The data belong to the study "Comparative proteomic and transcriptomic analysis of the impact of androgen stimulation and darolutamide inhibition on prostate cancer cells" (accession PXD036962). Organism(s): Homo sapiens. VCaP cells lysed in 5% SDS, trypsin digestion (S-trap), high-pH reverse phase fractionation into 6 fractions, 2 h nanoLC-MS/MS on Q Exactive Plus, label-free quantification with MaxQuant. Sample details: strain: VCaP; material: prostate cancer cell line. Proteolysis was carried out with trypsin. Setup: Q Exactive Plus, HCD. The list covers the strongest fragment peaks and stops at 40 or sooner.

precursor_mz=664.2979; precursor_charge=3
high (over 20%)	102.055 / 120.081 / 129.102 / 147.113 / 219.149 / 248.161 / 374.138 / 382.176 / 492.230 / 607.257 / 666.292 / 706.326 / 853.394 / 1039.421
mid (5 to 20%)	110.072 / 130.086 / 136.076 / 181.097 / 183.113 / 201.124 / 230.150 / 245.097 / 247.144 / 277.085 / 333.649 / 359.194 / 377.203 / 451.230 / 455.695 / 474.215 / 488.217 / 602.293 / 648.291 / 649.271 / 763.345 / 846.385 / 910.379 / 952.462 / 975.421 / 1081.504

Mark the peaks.
147.113 y1 +K, 248.161 y2 +T, 377.203 y3 +E, 492.230 y4 +D, 607.257 y5 +D, 706.326 y6 +V, 853.394 y7 +F, 952.462 y8 +V, 1081.504 y9 +E, 666.292 b5, 333.649 b5(2+), 763.345 b6 +P, 382.176 b6(2+), 910.379 b7 +M[Oxidation], 455.695 b7(2+), 1039.421 b8 +E, 129.102 y1-H2O, 130.086 y1-NH3, 230.150 y2-H2O, 359.194 y3-H2O, 474.215 y4-H2O, 602.293 b5-CH4SO, 649.271 b5-NH3, 846.385 b7-CH4SO, 975.421 b8-CH4SO, 219.149 internal VF-CO, 245.097 internal PM[Oxidation], 247.144 internal VF, 277.085 internal M[Oxidation]E, 374.138 internal PM[Oxidation]E, 102.055 imm(E), 120.081 imm(F)

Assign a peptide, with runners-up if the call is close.
KFM[Oxidation]QDPM[Oxidation]EVFVDDETK
Confidence: very high, 99%

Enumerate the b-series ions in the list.
b5, b6, b7 and b8.

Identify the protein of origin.
ATP-dependent RNA helicase DDX39A (DDX39A, O00148), residues 240 to 255.

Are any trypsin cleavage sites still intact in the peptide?
1, namely after K1.

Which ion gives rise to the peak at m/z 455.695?
m/z 455.695 is identified as b7(2+), representing the first 7 residues (KFMQDPM), charge 2+.